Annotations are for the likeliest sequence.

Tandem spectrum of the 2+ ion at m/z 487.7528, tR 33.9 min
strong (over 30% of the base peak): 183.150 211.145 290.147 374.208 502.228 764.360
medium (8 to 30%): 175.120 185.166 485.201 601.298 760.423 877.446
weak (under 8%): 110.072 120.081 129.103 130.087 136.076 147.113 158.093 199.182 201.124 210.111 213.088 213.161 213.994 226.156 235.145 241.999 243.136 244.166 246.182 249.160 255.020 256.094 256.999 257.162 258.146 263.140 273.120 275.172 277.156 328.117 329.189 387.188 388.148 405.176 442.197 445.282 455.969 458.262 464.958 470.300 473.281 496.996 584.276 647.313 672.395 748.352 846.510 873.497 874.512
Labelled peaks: 175.12 is y(1)+; 290.15 is y(2)+; 405.18 is y(3)+; 502.23 is y(4)+; 601.30 is y(5)+; 764.36 is y(6)+; 877.45 is y(7)+; 211.15 is b(2)+; 374.21 is b(3)+; 473.28 is b(4)+; 158.09 is y(1)-NH3+; 273.12 is y(2)-NH3+; 388.15 is y(3)-NH3+; 485.20 is y(4)-NH3+; 584.28 is y(5)-NH3+; 183.15 is a(2)+; 445.28 is a(4)+; 213.09 is int PD; 235.15 is int YV-CO; 249.16 is int LY-CO; 263.14 is int YV; 277.16 is int LY; 328.12 is int PDD; 136.08 is immonium Y
Best match: PLYVPDDR
Confidence: high
Molecular formula: C44H67N11O14 | Explained intensity: 77% | Bond coverage: 7 of 7 | Protein match: Gamma-tubulin complex component 5 (TUBGCP5, Q96RT8) | Position in protein: 255-262 | Protein's organism: Homo sapiens | Precursor neutral mass: 973.491 Da

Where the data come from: The sample originates from Homo sapiens. Fragment ions were generated by HCD.